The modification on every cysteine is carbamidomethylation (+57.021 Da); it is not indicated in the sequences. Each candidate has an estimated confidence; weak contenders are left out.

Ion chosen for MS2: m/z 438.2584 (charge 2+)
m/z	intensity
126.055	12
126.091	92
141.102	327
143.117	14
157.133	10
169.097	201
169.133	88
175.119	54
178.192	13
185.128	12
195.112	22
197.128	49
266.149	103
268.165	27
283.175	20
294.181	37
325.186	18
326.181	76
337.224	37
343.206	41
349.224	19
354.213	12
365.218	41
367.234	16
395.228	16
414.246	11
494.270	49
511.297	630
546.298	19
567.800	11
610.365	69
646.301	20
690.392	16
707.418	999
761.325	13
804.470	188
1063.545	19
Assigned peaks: [(707.418, "y7"), (511.297, "y5"), (141.102, "a2"), (169.097, "b2"), (804.470, "y8"), (266.149, "b3"), (169.133, "internal PV-CO"), (326.181, "y3-NH3"), (610.365, "y6"), (175.119, "y1"), (197.128, "internal PV"), (494.270, "y5-NH3"), (343.206, "y3"), (365.218, "b4"), (294.181, "internal PPV"), (337.224, "a4"), (268.165, "internal VPA"), (195.112, "internal PP"), (690.392, "y7-NH3"), (354.213, "y7(2+)"), (414.246, "y4")]
Call: APPVPAPAR
ID confidence: 0.99
Monoisotopic mass: 874.5025 Da
Mass error: -0.3 ppm
Matched intensity: 90%
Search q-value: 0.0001
Observed mass: 874.502 Da
Order taken from the database: P7-A8

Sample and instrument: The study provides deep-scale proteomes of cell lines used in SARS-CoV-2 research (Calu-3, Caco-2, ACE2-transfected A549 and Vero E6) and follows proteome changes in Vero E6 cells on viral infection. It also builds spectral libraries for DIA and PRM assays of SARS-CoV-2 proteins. The protein sample was treated with trypsin for digestion. Instrument of acquisition: Orbitrap Fusion Lumos.